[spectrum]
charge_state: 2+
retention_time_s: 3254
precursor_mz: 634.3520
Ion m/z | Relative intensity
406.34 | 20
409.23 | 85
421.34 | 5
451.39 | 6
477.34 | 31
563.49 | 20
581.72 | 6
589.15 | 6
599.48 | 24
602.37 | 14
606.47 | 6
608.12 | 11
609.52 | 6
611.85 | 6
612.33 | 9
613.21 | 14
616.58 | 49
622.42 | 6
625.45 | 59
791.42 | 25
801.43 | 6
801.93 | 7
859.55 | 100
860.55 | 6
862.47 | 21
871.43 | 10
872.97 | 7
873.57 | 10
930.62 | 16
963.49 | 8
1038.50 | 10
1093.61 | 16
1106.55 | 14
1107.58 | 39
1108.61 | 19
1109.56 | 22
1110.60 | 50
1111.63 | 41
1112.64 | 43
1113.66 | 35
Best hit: [+304.2071]-TAPGLDAYR
Conf.: firm
Mods: a TMTpro tag on the N-terminus
Monoisotopic mass: 1266.6893 Da
Bond coverage: 5 of 8
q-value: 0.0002
Precursor neutral mass: 1266.689 Da
Marked peaks:
y3+	409.23
y7+	791.42
y8+	862.47
b1+	406.34
b2+	477.34
b6+	859.55
b7+	930.62
b8+	1093.61
precursor-H2O++	625.45
b6+ M+1	860.55

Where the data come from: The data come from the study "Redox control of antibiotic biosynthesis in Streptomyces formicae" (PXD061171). The sample material stems from Streptomyces formicae. Experimental condition: material: whole-cell biomass; medium: SFM agar; time: 5 days growth. Digestion of the proteins employed trypsin. Fragmentation was carried out by CID, with Orbitrap Eclipse as the instrument. Fragments were measured at unit resolution, so match them within 0.5 m/z.